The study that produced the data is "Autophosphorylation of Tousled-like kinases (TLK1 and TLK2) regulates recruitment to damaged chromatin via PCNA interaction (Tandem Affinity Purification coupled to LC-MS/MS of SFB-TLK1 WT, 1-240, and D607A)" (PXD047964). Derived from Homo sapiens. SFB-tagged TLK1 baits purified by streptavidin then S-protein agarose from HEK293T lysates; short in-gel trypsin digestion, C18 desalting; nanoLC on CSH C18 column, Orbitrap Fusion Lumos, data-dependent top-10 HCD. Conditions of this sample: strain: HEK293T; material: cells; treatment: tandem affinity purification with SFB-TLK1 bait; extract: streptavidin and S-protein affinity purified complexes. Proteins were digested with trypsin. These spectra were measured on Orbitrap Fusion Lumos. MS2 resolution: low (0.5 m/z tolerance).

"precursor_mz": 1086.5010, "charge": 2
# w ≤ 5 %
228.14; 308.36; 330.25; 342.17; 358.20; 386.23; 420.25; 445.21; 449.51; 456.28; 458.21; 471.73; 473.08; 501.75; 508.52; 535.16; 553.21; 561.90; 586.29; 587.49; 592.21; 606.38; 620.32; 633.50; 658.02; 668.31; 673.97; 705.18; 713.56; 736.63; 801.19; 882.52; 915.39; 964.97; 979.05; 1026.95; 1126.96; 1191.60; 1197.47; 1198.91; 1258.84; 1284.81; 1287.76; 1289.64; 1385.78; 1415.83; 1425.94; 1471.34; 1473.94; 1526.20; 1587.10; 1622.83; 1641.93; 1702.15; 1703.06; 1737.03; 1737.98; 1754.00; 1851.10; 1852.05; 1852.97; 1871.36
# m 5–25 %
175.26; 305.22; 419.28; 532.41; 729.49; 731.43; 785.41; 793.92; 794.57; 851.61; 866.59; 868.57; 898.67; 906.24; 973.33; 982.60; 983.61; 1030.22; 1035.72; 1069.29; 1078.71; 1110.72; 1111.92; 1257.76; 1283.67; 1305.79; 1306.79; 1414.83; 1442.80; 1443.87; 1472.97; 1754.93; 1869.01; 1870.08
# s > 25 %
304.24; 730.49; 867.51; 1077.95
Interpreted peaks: y1 +R = 175.26, y2 +E = 304.24, y3 +N(+0.98) = 419.28, y4 +L = 532.41, y5 +T = 633.50, y6 +P = 730.49, y7 +H = 867.51, y8 +D = 982.60, y9 +K = 1110.72, y10 +F = 1257.76, y11 +Q = 1385.78, y12 +S = 1472.97, y13(2+) +N = 793.92, y14(2+) +D = 851.61, y16(2+) +NE = 973.33, y17(2+) +N = 1030.22, b2 +IN = 228.14, b3 +N = 342.17, b5 +ED = 586.29, b8 +NSQ = 915.39, b11 +FKD = 1305.79, b12 +H = 1442.80, b15 +PTL = 1754.00, b16 +N(+0.98) = 1869.01, y6-NH3 = 713.56, b11-H2O = 1287.76, b14-H2O = 1622.83, b16-NH3 = 1852.05, a12 = 1414.83, precursor-H2O(2+) = 1077.95, y3 13C = 420.25, y6 13C = 731.43, y7 13C = 868.57, y8 13C = 983.61, y10 13C = 1258.84, b11 13C = 1306.79, b12 13C = 1443.87, y12 13C = 1473.94, b15 13C = 1754.93, b16-NH3 13C = 1852.97, b16 13C = 1870.08
Possible peptides:
#1 INNEDNSQFKDHPTLN(+0.98)ER | confident
Modifications: deamidation on N16; Monoisotopic mass: 2170.9879 Da; Precursor mass error: -0.2 ppm; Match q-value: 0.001; From protein: Serine/threonine-protein kinase tousled-like 1 (TLK1, Q9UKI8); Order not shown by the fragments: none